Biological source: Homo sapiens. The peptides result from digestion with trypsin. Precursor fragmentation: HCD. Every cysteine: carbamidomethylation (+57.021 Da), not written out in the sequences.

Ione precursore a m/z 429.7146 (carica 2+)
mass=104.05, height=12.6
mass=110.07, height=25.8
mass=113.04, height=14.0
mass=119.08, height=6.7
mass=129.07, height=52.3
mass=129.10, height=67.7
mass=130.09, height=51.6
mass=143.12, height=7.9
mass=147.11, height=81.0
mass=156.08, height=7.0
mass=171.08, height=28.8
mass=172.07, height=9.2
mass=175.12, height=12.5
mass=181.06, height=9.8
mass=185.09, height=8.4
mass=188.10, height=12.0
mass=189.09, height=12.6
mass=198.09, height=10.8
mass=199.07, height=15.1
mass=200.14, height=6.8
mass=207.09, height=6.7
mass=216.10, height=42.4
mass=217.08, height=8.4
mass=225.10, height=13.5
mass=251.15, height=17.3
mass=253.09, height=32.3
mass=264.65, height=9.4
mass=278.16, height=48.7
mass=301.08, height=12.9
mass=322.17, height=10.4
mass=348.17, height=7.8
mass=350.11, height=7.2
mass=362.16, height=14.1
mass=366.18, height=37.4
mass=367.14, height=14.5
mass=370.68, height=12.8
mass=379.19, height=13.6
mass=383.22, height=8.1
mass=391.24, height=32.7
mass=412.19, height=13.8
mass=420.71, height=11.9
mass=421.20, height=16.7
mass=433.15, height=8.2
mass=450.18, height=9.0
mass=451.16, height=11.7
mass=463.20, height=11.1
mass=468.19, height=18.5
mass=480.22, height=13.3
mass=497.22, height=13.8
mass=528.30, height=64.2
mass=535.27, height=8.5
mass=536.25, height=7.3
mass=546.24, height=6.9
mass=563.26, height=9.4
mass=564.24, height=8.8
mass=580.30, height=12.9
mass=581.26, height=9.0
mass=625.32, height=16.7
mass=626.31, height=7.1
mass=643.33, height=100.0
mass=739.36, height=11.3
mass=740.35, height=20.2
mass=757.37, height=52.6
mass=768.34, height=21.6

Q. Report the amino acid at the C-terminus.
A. Lysine, symbol K.

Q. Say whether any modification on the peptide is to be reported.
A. Yes; deamidation on N3.

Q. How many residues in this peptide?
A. Peptide length = 7 residues.

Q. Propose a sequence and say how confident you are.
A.
1) TNN(+0.98)HIMK [0.99]

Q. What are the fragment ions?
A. y_5 = 643.33, y_1 = 147.11, y_1-18 = 129.10, y_4 = 528.30, y_6 = 757.37, y_1-17 = 130.09, y_2 = 278.16, b_2 = 216.10, int N(+0.98)HI = 366.18, y_3 = 391.24, int N(+0.98)H = 253.09, immonium H = 110.07, y_6-17 = 740.35, b_4 = 468.19, int HI = 251.15, p-17^2+ = 421.20, b_2-17 = 199.07, int NN(+0.98)H = 367.14, int N(+0.98)HIM = 497.22, y_6^2+ = 379.19, int N(+0.98)H-28 = 225.10, int NN(+0.98)HI = 480.22, y_6-17^2+ = 370.68, immonium M = 104.05, a_2 = 188.10, p-18^2+ = 420.71, b_4-17 = 451.16, b_2-18 = 198.09, y_5^2+ = 322.17, y_4^2+ = 264.65, b_5-18 = 563.26, b_4-18 = 450.18, b_5-17 = 564.24, y_5-17 = 626.31

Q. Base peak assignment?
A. That peak, m/z 643.33, is y_5: the last 5 residues (NHIMK), charge 1+.